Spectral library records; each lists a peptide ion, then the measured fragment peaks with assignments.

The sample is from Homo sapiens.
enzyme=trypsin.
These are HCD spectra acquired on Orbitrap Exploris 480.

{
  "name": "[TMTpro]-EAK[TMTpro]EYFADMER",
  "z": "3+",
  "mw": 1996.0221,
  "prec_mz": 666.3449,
  "msms": [[110.07, 54], [112.09, 11, "immonium R-NH3"], [115.09, 5], [116.07, 11], [120.08, 16, "immonium F"], [136.08, 19, "immonium Y"], [158.09, 13, "y1-NH3"], [169.13, 6], [173.15, 7], [175.12, 80, "y1"], [179.17, 6], [230.17, 41], [232.18, 6], [233.10, 5], [233.18, 18], [261.09, 7], [269.12, 6], [287.13, 7, "y2-NH3"], [304.16, 5, "y2"], [305.21, 37, "whole tag"], [323.23, 6], [334.14, 5, "int FAD"], [376.25, 4], [388.29, 11], [390.30, 6], [400.17, 4], [406.26, 5, "a1"], [408.26, 8], [411.23, 6], [418.18, 4, "y3-NH3"], [418.30, 9], [422.24, 10], [428.26, 8], [434.26, 15, "b1"], [435.20, 100, "y3"], [436.25, 21], [451.32, 36], [468.28, 10], [469.30, 5, "b3^2"], [474.27, 4], [474.60, 6], [505.29, 6, "b2"], [506.81, 4], [522.32, 5], [522.36, 17], [533.20, 5, "y4-NH3"], [533.82, 15, "b4^2"], [543.30, 6], [550.23, 9, "y4"], [567.30, 8], [567.35, 9], [614.38, 5], [615.35, 10, "b5^2"], [621.27, 9, "y5"], [635.44, 8], [668.35, 5], [688.89, 5, "b6^2"], [696.34, 26], [696.39, 7], [706.42, 9], [711.40, 5], [764.48, 4], [768.33, 9, "y6"], [781.43, 4], [781.92, 9, "b8^2"], [804.50, 4], [809.42, 13], [880.46, 8], [895.52, 6], [912.53, 6], [913.53, 14], [918.45, 7], [918.95, 12], [920.96, 9], [921.46, 12], [921.96, 15], [931.40, 23, "y7"], [1060.44, 8, "y8"], [1158.68, 4], [1169.69, 18], [1170.69, 31], [1173.70, 22], [1174.71, 24], [1175.71, 36], [1408.70, 5], [1612.75, 4], [1657.74, 5], [1658.73, 8], [1665.76, 5], [1668.78, 5], [1669.77, 8], [1670.77, 9], [1674.76, 15], [1676.76, 25], [1680.78, 9], [1682.78, 20], [1686.80, 28], [1688.79, 27], [1705.75, 5], [1715.80, 4]]
}
Confidence: 99%